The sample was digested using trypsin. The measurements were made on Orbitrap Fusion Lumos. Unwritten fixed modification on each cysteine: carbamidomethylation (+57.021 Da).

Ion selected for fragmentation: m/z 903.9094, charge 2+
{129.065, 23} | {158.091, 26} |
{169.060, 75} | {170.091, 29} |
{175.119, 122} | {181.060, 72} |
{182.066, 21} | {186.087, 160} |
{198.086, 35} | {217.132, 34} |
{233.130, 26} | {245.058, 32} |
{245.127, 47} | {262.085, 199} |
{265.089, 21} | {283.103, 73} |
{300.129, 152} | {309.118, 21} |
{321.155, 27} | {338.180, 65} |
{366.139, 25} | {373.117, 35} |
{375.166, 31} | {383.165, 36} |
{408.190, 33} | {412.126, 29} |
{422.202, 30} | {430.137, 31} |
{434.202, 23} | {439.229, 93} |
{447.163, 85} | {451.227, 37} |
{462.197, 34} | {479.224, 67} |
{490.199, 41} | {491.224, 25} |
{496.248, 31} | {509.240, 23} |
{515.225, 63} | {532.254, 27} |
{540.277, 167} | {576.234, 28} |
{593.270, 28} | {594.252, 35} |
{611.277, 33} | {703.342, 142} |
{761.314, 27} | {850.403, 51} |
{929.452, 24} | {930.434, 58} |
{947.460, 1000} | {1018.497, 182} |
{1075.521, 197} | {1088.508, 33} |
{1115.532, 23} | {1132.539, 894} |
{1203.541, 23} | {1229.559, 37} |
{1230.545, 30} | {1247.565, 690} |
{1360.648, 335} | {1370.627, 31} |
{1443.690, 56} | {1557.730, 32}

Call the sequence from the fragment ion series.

Precursor record: m/z 903.9094 | charge 2+ | neutral mass 1805.804 Da.

With water plus a proton (19.018) as the starting point, the y ladder from the C-terminus reads:
y1 175.119: +156.101 = R
y2 338.180: +163.061 = Y
y3 439.229: +101.049 = T
y4 540.277: +101.048 = T
y5 703.342: +163.065 = Y
y6 850.403: +147.061 = F
y7 947.460: +97.057 = P
y8 1018.497: +71.037 = A
y9 1075.521: +57.024 = G
y10 1132.539: +57.018 = G
y11 1247.565: +115.026 = D
y12 1360.648: +113.083 = L/I
Intact peptide (MH+) less the final y ion: 446.16 = a gap, not read here

b ladder as read from the N-terminus, with a proton (1.007) as the base:
b2 186.087: +185.080 = possibly A + N, or G + Q
b3 300.129: +114.042 = N
b4 447.163: +147.034 = M(+15.99)

That gives <gap 185.080>NM(ox)LDGGAPFYTTYR; these steps do not settle the rest. L = Leu or Ile.

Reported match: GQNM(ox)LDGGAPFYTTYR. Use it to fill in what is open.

Gap 185.080 -> GQ (185.080)
The whole peptide comes to 1805.804 Da, against 1805.804 measured.

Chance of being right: 99%
Peak assignments:
175.119: y1
338.180: y2
439.229: y3
540.277: y4
703.342: y5
850.403: y6
947.460: y7
1018.497: y8
1075.521: y9
1132.539: y10
1247.565: y11
1360.648: y12
186.087: b2
300.129: b3
447.163: b4
321.155: y2-NH3
422.202: y3-NH3
929.452: y7-H2O
930.434: y7-NH3
1229.559: y11-H2O
1230.545: y11-NH3
1443.690: y13-CH4SO
1557.730: y14-CH4SO
169.060: b2-NH3
283.103: b3-NH3
383.165: b4-CH4SO
430.137: b4-NH3
496.248: b5-CH4SO
611.277: b6-CH4SO
1203.541: b12-CH4SO
158.091: a2
129.065: internal GA
217.132: internal PF-CO
245.127: internal PF
262.085: internal NM(ox)
375.166: internal NM(ox)L
408.190: internal PFY
509.240: internal PFYT